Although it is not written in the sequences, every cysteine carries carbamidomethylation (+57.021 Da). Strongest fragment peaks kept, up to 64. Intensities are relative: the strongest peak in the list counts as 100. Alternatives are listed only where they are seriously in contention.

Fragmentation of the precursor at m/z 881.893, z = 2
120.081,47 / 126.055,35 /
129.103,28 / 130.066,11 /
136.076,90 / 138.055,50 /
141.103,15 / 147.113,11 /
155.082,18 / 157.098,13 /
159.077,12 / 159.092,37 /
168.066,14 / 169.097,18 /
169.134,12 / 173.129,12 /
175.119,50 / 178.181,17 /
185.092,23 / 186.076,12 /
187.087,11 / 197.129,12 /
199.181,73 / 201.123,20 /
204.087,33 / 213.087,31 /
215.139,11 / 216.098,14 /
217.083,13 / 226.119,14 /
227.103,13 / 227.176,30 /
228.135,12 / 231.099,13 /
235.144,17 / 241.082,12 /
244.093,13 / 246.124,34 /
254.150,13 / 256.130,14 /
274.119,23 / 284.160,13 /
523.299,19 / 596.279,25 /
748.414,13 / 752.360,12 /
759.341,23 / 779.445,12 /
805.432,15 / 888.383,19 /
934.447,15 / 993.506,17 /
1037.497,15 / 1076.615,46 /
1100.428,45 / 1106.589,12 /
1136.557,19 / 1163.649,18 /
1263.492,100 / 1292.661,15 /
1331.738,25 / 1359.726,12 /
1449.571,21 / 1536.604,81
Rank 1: LISWYDN(-nh3)EYGYSNR
Conf.: likely, 75%
Neutral mass: 1761.771 Da
Fragment matches:
120.081,47 = ? / 126.055,35 = ? /
129.103,28 = ? / 130.066,11 = ? /
136.076,90 = Imm-Y / 138.055,50 = ? /
141.103,15 = ? / 147.113,11 = ? /
155.082,18 = ? / 157.098,13 = ? /
159.077,12 = ? / 159.092,37 = Imm-W /
168.066,14 = ? / 169.097,18 = ? /
169.134,12 = ? / 173.129,12 = ? /
175.119,50 = y1 / 178.181,17 = ? /
185.092,23 = ? / 186.076,12 = ? /
187.087,11 = ? / 197.129,12 = ? /
199.181,73 = a2 / 201.123,20 = ? /
204.087,33 = ? / 213.087,31 = ? /
215.139,11 = ? / 216.098,14 = ? /
217.083,13 = ? / 226.119,14 = ? /
227.103,13 = ? / 227.176,30 = b2 /
228.135,12 = ? / 231.099,13 = ? /
235.144,17 = ? / 241.082,12 = ? /
244.093,13 = ? / 246.124,34 = ? /
254.150,13 = ? / 256.130,14 = ? /
274.119,23 = ? / 284.160,13 = ? /
523.299,19 = ? / 596.279,25 = y5 /
748.414,13 = ? / 752.360,12 = ? /
759.341,23 = y6 / 779.445,12 = ? /
805.432,15 = ? / 888.383,19 = y7 /
934.447,15 = ? / 993.506,17 = ? /
1037.497,15 = ? / 1076.615,46 = ? /
1100.428,45 = y9 / 1106.589,12 = ? /
1136.557,19 = ? / 1163.649,18 = ? /
1263.492,100 = y10 / 1292.661,15 = ? /
1331.738,25 = ? / 1359.726,12 = ? /
1449.571,21 = y11 / 1536.604,81 = y12

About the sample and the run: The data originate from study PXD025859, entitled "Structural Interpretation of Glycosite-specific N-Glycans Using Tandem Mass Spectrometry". Proteins were proteolysed with trypsin. Instrument used: Orbitrap Fusion Lumos. Fragmentation used: HCD.